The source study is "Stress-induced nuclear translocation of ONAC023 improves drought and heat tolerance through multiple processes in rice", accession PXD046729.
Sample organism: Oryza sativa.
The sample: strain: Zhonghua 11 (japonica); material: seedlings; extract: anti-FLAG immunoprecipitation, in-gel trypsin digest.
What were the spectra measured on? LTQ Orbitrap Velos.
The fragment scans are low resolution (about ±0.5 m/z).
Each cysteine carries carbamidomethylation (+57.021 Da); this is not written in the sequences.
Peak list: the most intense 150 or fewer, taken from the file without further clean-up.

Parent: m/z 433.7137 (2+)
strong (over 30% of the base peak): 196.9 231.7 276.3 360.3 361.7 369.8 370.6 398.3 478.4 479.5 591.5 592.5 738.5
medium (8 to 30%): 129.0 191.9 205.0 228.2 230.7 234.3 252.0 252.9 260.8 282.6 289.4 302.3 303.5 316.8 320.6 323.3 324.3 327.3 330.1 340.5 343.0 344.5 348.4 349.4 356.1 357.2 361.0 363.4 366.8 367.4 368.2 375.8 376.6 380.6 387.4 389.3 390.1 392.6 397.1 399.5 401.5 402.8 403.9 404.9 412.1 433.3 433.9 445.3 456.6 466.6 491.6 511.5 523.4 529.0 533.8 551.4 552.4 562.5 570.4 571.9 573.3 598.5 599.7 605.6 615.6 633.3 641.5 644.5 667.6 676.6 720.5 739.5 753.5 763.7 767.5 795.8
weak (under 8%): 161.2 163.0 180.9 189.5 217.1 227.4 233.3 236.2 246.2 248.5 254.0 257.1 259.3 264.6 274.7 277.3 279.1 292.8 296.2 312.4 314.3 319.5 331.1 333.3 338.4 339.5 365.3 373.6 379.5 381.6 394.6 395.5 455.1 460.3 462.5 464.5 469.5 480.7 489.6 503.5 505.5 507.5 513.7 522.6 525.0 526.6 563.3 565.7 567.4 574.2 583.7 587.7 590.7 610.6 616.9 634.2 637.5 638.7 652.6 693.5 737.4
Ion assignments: 276.3 [y2], 478.4 [y4], 591.5 [y5], 738.5 [y6], 369.8 [y6^2], 389.3 [b3], 573.3 [b5-H2O], 720.5 [b6 or y6-H2O], 574.2 [b5-H2O+i], 739.5 [y6+i]
Interpretation: QM[Oxidation]LMAEK
Reliability: likely, 80%
Measured neutral mass: 865.413 Da